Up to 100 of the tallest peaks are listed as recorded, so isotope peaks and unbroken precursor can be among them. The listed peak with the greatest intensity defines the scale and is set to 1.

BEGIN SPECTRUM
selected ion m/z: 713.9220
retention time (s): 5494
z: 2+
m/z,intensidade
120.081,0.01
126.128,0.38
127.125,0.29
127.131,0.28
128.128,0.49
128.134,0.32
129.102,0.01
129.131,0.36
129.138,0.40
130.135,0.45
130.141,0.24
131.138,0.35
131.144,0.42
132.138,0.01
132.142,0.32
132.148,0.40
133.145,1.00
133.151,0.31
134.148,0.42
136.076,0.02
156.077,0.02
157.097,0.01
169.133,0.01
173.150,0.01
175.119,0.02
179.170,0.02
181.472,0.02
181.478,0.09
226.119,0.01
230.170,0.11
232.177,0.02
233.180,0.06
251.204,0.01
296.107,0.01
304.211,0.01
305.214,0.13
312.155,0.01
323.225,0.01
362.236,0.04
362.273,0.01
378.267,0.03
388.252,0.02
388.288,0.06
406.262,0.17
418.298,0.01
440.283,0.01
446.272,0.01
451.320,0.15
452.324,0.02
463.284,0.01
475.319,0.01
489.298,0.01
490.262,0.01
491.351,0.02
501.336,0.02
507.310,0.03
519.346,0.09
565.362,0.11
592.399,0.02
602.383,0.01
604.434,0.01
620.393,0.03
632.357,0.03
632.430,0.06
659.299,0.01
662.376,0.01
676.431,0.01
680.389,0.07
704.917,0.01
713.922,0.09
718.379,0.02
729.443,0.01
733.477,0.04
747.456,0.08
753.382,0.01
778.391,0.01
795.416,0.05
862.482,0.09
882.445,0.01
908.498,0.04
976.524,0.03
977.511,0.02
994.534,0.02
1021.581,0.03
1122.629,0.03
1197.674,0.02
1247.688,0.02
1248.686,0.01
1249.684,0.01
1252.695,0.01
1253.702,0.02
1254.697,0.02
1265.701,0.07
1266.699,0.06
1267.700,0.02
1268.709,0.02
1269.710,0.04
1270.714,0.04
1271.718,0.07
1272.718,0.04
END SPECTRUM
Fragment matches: 133.15 (tag reporter) | 128.13 (tag reporter) | 130.14 (tag reporter) | 134.15 (tag reporter) | 131.14 (tag reporter) | 129.14 (tag reporter) | 132.15 (tag reporter) | 126.13 (tag reporter) | 129.13 (tag reporter) | 131.14 (tag reporter) | 128.13 (tag reporter) | 132.14 (tag reporter) | 133.15 (tag reporter) | 127.13 (tag reporter) | 127.13 (tag reporter) | 130.14 (tag reporter) | 406.26 (b1+) | 451.32 (y1+) | 305.21 (intact tag) | 565.36 (y2+) | 519.35 (b2+) | 862.48 (b5+) | 713.92 (precursor++) | 747.46 (b4+) | 680.39 (y3+) | 632.43 (b3+) | 795.42 (y4+) | 908.50 (y5+) | 976.52 (b6+) | 378.27 (a1+) | 1021.58 (y6+) | 491.35 (a2+) | 452.32 (y1+ 13C) | 501.34 (b2-H2O+) | 604.43 (a3+) | 704.92 (precursor-H2O++) | 662.38 (y3-H2O+) | 778.39 (y4-NH3+) | 132.14 (tag reporter) | 729.44 (b4-H2O+)
Best candidate: [TMTpro]-TLLDDNK[TMTpro]
Probability: 0.99
PTMs: a TMTpro tag on the N-terminus and a TMTpro tag on K7
From protein: N-acyl-phosphatidylethanolamine-hydrolyzing phospholipase D (Napepld, Q8BH82)
Neutral mass: 1425.829 Da
Order taken from the database: none

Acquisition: Species in the dataset: Homo sapiens and Mus musculus. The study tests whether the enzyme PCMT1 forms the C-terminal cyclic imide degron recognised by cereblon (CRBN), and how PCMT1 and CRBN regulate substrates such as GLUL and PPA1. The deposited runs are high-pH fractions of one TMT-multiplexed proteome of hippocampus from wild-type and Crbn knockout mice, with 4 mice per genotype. Enzyme: trypsin. The instrument was Orbitrap Eclipse, and the fragmentation method was HCD.